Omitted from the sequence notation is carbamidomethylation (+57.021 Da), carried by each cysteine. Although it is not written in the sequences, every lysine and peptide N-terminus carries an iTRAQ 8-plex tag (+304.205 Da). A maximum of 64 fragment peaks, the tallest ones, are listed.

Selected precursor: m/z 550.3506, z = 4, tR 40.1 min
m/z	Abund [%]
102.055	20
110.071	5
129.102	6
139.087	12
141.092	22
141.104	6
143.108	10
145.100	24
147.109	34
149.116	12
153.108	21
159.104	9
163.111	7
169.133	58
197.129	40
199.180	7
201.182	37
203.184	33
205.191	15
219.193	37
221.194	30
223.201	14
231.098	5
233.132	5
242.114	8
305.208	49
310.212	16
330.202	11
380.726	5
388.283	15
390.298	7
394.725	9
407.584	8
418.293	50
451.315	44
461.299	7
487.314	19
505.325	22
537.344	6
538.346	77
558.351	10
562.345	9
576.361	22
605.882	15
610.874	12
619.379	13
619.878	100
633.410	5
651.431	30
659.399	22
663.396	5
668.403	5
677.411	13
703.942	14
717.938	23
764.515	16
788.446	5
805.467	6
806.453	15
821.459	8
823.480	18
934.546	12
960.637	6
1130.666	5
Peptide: LSATEKPVLLSK
Reliability: 0.99
Other possibilities: none in contention
Modifications: only the fixed ones | Molecular formula: C79[13C]21H176N23[15N]3O27 | Error: -3.7 ppm | Bonds covered: 11 of 11 | Order taken from the database: none
Peaks accounted for:
102.055 → E immonium
169.133 → internal PV-CO
197.129 → internal PV
231.098 → internal TE
305.208 → cleaved tag
310.212 → internal PVL
390.298 → a1
418.293 → b1
451.315 → y1
487.314 → b2-H2O
505.325 → b2
538.346 → y2
558.351 → b3-H2O
562.345 → internal EK
576.361 → b3
610.874 → b6-H2O(2+)
619.878 → b6(2+)
651.431 → y3
659.399 → b4-H2O
663.396 → internal TEK
668.403 → b7(2+)
677.411 → b4
717.938 → b8(2+)
764.515 → y4
788.446 → b5-H2O
806.453 → b5
960.637 → y6

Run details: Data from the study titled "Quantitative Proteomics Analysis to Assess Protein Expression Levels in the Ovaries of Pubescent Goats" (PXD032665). Sample origin: Capra hircus. Digestion was done with trypsin. Run on Q Exactive HF.